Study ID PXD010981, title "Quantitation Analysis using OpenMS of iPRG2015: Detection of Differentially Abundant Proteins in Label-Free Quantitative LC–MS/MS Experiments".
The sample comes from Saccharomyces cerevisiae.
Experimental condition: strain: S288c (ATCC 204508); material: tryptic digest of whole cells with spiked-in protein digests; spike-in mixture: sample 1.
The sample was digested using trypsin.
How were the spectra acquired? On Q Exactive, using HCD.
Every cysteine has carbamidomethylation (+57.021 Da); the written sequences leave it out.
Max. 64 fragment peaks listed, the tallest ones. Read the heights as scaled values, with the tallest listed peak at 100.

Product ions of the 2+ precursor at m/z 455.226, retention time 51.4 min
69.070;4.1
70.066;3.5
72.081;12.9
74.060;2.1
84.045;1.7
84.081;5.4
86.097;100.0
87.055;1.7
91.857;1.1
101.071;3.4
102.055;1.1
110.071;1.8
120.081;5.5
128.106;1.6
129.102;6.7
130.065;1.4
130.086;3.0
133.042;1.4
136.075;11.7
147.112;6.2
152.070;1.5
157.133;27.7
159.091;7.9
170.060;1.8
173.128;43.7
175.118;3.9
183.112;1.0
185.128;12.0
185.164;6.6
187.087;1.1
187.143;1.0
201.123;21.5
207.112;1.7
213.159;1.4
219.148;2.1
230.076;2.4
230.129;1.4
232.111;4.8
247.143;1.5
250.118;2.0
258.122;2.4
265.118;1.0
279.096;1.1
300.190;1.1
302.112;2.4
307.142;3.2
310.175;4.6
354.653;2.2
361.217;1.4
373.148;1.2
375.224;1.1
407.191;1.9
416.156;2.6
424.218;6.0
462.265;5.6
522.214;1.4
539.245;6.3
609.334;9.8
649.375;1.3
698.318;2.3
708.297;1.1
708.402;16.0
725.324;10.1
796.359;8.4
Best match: IAWDNYK
Probability correct: 99%
Alternatives: nothing close
Bonds covered: 6 of 6; Neutral mass: 908.437 Da
Peaks accounted for: imm. L/I (86.10) | a2 (157.13) | b2 (185.13) | imm. Y (136.08) | y5 (725.32) | y6 (796.36) | imm. W (159.09) | y1-H2O (129.10) | y4 (539.25) | y1 (147.11) | y3 (424.22) | imm. K-NH3 (84.08) | y2 (310.18) | y1-NH3 (130.09) | internal-WDN (416.16) | internal-WD (302.11) | internal-AW (258.12) | internal-DN (230.08) | y5-NH3^2 (354.65) | y3-NH3 (407.19) | imm. N (87.06) | y4-NH3 (522.21) | internal-AW-CO (230.13) | internal-AWD (373.15) | y5-NH3 (708.30)